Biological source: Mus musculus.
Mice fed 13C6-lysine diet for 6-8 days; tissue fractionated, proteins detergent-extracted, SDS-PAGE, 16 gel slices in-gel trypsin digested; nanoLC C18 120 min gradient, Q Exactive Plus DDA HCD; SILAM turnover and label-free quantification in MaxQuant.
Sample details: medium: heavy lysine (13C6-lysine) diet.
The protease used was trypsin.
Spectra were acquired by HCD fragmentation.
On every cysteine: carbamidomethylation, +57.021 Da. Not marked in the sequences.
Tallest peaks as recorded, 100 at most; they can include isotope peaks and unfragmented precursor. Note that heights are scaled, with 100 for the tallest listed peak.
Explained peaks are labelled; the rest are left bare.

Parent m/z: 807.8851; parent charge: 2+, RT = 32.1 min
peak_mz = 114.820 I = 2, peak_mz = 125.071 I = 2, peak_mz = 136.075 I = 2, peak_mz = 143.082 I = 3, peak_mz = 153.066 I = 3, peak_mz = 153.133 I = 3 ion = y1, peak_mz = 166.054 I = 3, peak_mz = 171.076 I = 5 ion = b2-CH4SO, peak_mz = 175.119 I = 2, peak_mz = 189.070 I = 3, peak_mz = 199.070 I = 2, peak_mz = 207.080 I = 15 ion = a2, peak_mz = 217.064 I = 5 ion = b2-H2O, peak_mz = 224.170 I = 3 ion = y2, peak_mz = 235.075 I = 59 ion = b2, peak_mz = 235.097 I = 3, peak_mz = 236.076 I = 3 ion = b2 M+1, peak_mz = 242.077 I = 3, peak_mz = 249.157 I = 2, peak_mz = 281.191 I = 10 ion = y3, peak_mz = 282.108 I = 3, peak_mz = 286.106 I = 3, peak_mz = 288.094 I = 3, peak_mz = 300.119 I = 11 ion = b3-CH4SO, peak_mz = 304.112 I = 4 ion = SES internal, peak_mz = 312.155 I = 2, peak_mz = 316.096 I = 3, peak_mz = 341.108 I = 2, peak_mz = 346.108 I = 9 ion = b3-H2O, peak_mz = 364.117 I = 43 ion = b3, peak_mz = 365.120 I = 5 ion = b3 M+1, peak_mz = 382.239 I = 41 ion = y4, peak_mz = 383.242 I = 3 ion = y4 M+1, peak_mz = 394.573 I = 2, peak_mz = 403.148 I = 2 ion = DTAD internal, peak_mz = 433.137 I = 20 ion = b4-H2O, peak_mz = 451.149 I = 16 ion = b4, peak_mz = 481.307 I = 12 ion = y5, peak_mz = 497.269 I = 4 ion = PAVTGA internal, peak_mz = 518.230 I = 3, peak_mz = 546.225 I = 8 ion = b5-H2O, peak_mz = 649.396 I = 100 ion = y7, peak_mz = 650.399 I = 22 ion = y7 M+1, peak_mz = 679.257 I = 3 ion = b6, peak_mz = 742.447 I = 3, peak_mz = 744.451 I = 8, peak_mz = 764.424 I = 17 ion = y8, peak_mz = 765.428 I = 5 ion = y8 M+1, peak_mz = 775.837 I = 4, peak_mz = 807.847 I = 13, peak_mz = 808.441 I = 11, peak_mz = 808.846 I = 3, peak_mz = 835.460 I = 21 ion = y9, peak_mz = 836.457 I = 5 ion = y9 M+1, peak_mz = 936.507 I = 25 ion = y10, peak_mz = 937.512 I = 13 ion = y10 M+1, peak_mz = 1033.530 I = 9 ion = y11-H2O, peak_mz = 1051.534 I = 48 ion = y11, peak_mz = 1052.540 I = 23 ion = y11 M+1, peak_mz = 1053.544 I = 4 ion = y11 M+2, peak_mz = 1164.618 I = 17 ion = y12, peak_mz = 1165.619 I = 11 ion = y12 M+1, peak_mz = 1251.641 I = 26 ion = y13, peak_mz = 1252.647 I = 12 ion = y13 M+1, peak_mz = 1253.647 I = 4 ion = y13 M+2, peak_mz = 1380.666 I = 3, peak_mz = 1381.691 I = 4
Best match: M(+15.99)SESLDTADPAVTGAK(+6.02)
Conf.: near certain
Modified residues: oxidation on M1 and a heavy SILAC label on K16; Calculated monoisotopic mass: 1613.7550 Da; Precursor error: +0.4 ppm; Explained intensity: 86%; Cleavages seen: 13 of 15; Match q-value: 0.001; Source protein: Ras-related protein Rab-3A (Rab3a, P63011); Organism: Mus musculus; Neutral mass: 1613.756 Da; Residues whose order the peaks leave open: M1-S2, P10-A11